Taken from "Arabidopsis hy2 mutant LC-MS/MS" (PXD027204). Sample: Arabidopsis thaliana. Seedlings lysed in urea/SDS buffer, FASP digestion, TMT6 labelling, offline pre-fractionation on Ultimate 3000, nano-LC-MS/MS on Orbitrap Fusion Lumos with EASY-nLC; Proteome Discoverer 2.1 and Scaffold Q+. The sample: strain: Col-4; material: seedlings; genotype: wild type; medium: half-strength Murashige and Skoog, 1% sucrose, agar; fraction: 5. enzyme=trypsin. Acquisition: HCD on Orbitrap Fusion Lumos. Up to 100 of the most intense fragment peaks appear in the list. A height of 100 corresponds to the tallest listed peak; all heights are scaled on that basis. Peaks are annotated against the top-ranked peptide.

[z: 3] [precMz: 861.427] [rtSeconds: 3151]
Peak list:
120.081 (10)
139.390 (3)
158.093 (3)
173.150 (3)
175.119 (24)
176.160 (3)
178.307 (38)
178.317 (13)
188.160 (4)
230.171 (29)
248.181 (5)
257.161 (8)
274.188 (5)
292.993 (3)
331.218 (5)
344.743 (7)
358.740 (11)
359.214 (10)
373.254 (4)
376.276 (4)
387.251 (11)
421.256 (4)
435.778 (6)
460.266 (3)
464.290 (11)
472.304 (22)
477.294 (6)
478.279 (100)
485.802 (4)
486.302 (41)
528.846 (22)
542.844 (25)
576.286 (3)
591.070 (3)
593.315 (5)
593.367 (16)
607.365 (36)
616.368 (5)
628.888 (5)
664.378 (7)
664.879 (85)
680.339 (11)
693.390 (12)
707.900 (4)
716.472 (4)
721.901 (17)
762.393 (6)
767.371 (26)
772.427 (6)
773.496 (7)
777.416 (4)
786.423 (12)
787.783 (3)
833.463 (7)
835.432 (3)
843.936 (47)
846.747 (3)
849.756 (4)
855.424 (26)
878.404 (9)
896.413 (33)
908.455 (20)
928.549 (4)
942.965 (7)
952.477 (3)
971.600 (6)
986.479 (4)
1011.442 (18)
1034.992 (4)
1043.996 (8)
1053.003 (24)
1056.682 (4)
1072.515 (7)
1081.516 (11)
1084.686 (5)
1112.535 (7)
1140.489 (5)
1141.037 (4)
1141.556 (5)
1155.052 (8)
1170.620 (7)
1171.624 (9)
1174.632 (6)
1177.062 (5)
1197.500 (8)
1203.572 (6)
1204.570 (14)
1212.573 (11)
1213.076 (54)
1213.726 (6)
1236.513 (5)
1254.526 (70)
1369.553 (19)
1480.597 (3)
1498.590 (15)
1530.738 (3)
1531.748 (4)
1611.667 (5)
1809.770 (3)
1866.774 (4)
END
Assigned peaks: 120.08 F immonium, 158.09 y1-NH3, 175.12 y1, 230.17 whole tag, 257.16 y2-NH3, 274.19 y2, 331.22 a1, 358.74 b2++, 359.21 b1, 387.25 b3++, 421.26 y3, 435.78 b4++, 460.27 y4-H2O, 477.29 b5-H2O++, 478.28 y4, 486.30 b5++, 542.84 b6++, 607.37 b7++, 664.88 b8++, 680.34 y6, 693.39 b9++, 716.47 b2, 721.90 b10++, 767.37 y7, 773.50 b3, 777.42 b11-H2O++, 786.42 b11++, 843.94 b12++, 855.42 precursor-H2O+++, 878.40 y8-H2O, 896.41 y8, 908.46 b13++, 942.97 b14-H2O++, 971.60 b5, 986.48 b15-H2O++, 1011.44 y9, 1044.00 b16-H2O++, 1053.00 b16++, 1056.68 a6, 1072.52 b17-H2O++, 1081.52 b17++, 1084.69 b6, 1112.54 y19++, 1140.49 y10, 1155.05 b18++, 1197.50 y11, 1213.73 b7, 1236.51 y12-H2O, 1254.53 y12, 1369.55 y13, 1480.60 y14-H2O, 1498.59 y14, 1809.77 y17
Possible peptides: {"(tmt)-EK(tmt)GPTLEDGGEDESSDGFVR": "very high, 99%"}
Modified residues: a TMT 6/10/11-plex tag on the N-terminus and a TMT 6/10/11-plex tag on K2 | Calculated monoisotopic mass: 2581.2549 Da | Matched intensity: 71% | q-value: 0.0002 | Order not fixed by the main ion series: S15-D16